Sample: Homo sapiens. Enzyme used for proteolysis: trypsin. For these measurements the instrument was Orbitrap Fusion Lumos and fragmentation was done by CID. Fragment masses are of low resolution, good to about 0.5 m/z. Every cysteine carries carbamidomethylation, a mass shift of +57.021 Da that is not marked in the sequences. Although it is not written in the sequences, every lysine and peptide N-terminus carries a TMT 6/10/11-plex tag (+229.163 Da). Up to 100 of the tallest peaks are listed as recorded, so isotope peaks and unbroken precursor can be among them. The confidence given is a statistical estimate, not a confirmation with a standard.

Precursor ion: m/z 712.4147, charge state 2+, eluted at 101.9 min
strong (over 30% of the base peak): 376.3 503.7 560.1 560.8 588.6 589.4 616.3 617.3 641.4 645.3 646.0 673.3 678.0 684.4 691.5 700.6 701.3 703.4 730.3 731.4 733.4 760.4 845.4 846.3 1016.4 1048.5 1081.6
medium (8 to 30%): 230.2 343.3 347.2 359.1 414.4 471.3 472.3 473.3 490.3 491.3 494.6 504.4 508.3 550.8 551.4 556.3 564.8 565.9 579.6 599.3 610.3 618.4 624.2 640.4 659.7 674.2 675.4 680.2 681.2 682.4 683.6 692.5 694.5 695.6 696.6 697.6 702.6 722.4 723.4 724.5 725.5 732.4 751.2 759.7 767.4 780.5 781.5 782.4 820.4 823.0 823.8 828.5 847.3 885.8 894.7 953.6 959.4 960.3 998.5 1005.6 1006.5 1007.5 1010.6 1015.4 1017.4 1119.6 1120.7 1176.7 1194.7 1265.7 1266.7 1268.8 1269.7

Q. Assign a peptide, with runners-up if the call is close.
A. IAGFDSIDK - firm

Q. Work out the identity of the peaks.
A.
- b1, 343.3
- y1, 376.3
- b2, 414.4
- b3, 471.3
- y2, 491.3
- y4, 691.5
- y4+i, 692.5
- precursor-H2O^2, 703.4
- b5, 733.4
- b6, 820.4
- y6, 953.6
- y7, 1010.6
- b8, 1048.5
- y8, 1081.6